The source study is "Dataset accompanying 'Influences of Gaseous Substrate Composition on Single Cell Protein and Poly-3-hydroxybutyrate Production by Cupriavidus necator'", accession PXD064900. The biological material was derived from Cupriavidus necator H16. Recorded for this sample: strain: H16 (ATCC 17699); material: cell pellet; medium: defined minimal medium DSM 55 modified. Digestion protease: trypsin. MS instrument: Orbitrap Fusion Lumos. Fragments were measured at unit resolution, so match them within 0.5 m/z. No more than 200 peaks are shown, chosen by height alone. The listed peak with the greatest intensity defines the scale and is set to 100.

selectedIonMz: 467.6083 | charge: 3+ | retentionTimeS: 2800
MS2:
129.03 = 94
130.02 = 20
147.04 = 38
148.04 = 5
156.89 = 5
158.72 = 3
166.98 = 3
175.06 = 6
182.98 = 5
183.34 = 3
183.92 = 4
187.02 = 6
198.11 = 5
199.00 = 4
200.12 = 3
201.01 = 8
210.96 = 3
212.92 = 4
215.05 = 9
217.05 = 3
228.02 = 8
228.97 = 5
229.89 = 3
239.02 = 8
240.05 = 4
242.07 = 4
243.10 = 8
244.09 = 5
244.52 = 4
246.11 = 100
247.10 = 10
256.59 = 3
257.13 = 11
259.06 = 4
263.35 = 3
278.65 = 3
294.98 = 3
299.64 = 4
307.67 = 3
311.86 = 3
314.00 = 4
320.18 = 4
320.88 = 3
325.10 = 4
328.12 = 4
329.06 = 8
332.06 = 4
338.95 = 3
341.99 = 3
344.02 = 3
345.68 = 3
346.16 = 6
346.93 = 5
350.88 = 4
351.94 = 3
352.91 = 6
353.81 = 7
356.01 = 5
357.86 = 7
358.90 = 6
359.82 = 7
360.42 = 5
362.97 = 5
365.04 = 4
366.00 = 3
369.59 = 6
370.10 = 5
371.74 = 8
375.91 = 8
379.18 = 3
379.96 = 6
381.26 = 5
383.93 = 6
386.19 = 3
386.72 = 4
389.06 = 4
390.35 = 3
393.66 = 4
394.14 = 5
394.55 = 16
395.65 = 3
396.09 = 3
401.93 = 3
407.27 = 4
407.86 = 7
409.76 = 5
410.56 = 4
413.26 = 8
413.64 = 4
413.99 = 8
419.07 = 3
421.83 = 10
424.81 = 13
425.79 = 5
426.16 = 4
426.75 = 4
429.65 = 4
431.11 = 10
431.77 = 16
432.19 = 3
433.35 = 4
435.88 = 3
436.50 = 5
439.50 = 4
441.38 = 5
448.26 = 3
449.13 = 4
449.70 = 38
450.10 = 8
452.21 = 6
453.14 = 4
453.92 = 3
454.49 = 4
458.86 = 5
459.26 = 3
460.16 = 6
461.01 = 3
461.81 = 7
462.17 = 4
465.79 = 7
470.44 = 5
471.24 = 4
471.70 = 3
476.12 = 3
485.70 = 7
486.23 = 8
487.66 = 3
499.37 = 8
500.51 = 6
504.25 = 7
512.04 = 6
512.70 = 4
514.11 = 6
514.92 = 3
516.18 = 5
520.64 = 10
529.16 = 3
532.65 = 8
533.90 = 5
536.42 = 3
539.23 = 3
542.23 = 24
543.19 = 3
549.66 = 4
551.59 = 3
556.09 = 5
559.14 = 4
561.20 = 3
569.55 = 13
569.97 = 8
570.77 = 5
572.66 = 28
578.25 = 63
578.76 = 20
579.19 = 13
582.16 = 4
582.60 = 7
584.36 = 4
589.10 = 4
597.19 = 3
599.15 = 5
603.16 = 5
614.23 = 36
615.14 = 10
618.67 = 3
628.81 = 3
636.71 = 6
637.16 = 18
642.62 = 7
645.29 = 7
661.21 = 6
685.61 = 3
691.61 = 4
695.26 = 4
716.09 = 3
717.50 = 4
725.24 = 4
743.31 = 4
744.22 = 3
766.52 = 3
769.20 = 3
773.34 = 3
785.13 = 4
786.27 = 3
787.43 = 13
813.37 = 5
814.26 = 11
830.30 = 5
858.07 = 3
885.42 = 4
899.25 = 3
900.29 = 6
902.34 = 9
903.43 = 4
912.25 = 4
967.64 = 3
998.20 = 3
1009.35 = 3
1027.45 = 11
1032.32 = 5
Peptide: KKLEDAGAKVDVK - 99%
Mods: none | Monoisotopic mass: 1399.8035 Da | Precursor error: -0.3 ppm | Intensity explained: 32% | Cleavages seen: 9 of 12 | Protein: Large ribosomal subunit protein bL12 (rplL, Q0K605) | Location: 112-124 | Order taken from the database: L3-E4, A6-G7, K9-V10
Fragment matches: {"129.03": "y1-H2O or b2++", "147.04": "y1", "228.02": "y2-H2O", "246.11": "y2", "257.13": "b2", "371.74": "b7++", "394.55": "y8++", "520.64": "b10++", "572.66": "y11++", "578.25": "b11++", "614.23": "b5", "615.14": "b5 iso1", "637.16": "y12++", "787.43": "y8", "813.37": "b8", "902.34": "y9", "903.43": "y9 iso1"}